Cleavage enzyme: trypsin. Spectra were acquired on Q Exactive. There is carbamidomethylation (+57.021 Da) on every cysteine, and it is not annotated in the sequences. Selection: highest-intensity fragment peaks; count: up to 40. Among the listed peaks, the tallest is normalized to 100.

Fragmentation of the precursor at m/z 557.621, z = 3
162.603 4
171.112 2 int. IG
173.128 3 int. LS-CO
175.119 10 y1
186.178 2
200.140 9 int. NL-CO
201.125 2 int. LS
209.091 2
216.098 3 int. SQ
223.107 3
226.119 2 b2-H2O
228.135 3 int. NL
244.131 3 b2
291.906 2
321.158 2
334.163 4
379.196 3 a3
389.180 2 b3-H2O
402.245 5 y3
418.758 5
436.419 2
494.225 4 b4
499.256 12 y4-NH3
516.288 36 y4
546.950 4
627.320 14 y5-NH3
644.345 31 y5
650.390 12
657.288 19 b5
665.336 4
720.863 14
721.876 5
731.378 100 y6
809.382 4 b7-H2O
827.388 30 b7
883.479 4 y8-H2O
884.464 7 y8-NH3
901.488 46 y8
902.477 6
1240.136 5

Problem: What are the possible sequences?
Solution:
  DKYSYIGLSQNNLR | 0.99

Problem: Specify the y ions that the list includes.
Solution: y1, y3, y4, y5, y6 and y8.